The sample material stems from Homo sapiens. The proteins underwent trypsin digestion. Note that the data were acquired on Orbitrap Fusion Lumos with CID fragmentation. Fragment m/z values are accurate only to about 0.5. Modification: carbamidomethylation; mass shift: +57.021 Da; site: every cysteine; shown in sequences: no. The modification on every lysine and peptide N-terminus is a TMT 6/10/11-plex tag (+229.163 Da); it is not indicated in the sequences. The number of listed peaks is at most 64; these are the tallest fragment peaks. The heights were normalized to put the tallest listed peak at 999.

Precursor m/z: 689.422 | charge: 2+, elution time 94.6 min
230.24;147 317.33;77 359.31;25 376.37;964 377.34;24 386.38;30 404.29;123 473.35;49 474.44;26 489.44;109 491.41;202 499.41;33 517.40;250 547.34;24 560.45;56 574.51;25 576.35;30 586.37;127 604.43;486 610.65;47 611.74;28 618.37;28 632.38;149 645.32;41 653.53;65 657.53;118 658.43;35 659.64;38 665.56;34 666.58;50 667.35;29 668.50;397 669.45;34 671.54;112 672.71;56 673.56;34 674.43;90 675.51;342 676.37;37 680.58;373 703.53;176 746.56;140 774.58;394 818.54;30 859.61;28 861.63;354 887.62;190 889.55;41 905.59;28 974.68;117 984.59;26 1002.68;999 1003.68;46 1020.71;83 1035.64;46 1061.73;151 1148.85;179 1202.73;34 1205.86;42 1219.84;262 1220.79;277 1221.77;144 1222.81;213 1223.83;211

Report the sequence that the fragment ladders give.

The precursor at m/z 689.422, charge 2+, has a neutral mass of 1376.829 Da.

From a start of water plus a proton (19.018), the y ions read from the C-terminal end:
y2 491.41: +472.39 = a gap (could be D + K(+229.16), in either order)
y4 675.51: +184.10 = a gap (could be A + L/I, or P + S, in either order)
y5 774.58: +99.07 = V
y6 861.63: +87.05 = S
y7 974.68: +113.05 = L/I
y8 1061.73: +87.05 = S
Beyond the last y ion, up to the whole peptide (MH+): 316.11 = S with the terminal +229.16

b series from the N-terminal end, starting value H+ (1.007):
b1 317.33: +316.32 = S with the terminal +229.16
b2 404.29: +86.96 = S
b3 517.40: +113.11 = L/I
b 703.53: +186.13 = a gap (could be W, or A + D, or E + G, or S + V, in either order)
b 887.62: +184.09 = a gap (could be A + L/I, or P + S, in either order)
b 1002.68: +115.06 = D
Gap from the last b ion to MH+ - H2O: 357.15 = K(+229.16)

Partial sequence: SSLSV[184.09 Da]DK. L stands for leucine or isoleucine, which have the same mass.

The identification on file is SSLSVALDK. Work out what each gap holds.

Gap 184.09 -> AL (184.121)
Calculated mass 1376.828 Da; observed 1376.829 Da.

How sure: 0.99
Ion assignments: 317.33 (b1), 359.31 (y1-NH3), 376.37 (y1 or a2), 386.38 (b2-H2O), 404.29 (b2), 473.35 (y2-H2O), 489.44 (a3), 491.41 (y2), 499.41 (b3-H2O), 517.40 (b3), 586.37 (b4-H2O or y3-H2O), 604.43 (y3 or b4), 657.53 (y4-H2O), 675.51 (y4), 676.37 (y4 13C), 680.58 (precursor-H2O^2+), 703.53 (b5), 746.56 (a6), 774.58 (y5), 859.61 (a7), 861.63 (y6), 887.62 (b7), 974.68 (y7), 984.59 (b8-H2O), 1002.68 (b8), 1003.68 (b8 13C), 1061.73 (y8)